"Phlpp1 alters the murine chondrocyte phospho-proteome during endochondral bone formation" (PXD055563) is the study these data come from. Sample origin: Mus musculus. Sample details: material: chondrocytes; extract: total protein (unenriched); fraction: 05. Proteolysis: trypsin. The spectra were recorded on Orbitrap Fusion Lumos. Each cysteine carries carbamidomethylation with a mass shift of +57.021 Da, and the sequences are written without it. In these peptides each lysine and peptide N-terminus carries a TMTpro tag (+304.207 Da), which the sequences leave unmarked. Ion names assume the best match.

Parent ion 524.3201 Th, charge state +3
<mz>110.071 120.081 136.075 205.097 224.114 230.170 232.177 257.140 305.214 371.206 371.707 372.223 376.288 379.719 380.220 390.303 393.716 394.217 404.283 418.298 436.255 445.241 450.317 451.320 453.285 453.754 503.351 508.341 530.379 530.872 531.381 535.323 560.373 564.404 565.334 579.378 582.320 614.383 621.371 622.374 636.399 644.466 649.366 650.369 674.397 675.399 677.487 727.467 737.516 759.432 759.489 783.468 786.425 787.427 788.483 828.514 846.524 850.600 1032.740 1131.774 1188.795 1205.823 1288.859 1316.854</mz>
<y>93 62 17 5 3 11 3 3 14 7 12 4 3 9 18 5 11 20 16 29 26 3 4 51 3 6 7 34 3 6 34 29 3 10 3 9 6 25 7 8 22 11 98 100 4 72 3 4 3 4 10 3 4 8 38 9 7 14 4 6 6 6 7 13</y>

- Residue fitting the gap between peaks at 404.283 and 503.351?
  The step is 99.068; valine (V) has residue mass 99.068 and matches it.

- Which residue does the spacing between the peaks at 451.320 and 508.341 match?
  Subtraction gives 57.021, which matches the residue mass of glycine (G) (57.021).

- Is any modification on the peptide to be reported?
  None to report.

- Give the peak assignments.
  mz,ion
451.320,y1
508.341,y2
579.378,y3
636.399,y4
783.468,y5
404.283,b1
503.351,b2
560.373,b3
675.399,b4
788.483,b5
376.288,a1
120.081,immonium F
305.214,cleaved tag

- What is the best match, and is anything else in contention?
  VVGDLFGAGK
Certainty: secure
Further peaks fit a co-eluting peptide: ILIDSIYK, charge 3, m/z 525.00; its peaks: b2 531.381, y2 614.383, b3 644.466, y3 727.467, b4 759.489, b5 846.524